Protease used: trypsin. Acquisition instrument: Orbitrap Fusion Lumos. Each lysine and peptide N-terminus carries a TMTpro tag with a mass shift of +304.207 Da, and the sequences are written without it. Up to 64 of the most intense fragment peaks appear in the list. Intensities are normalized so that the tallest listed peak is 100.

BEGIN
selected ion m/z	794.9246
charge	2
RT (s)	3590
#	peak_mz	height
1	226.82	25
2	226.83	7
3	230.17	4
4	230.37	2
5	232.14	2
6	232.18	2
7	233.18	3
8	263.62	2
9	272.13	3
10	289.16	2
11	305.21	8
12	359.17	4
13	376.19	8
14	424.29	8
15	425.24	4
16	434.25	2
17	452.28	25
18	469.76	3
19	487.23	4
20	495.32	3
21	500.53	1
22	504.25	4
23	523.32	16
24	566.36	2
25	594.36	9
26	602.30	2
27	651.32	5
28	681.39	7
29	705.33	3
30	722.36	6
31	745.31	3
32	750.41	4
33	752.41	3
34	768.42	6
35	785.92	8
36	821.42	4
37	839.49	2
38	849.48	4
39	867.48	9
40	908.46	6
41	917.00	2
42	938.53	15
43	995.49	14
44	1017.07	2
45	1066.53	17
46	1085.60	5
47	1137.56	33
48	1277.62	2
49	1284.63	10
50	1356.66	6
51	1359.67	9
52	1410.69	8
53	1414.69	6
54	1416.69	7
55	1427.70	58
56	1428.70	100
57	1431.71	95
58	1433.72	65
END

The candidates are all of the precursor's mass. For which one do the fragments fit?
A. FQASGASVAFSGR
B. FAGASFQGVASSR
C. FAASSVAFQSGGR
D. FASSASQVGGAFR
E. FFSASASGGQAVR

C, namely FAASSVAFQSGGR. Matched ions (b and y): 3 for A, 4 for B, 19 for C, 6 for D and 2 for E.

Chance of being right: 99%
Assignments: y2 232.14, y3-NH3 272.13, y3 289.16, tag ion 305.21, y4-NH3 359.17, y4 376.19, a1 424.29, b1 452.28, y5-NH3 487.23, a2 495.32, y5 504.25, b2 523.32, a3 566.36, b3 594.36, y6 651.32, b4 681.39, y7-NH3 705.33, y7 722.36, b5-H2O 750.41, b5 768.42, precursor-H2O 2+ 785.92, y8 821.42, a6 839.49, b6-H2O 849.48, b6 867.48, y9 908.46, b7 938.53, y10 995.49, y11 1066.53, b8 1085.60, y12 1137.56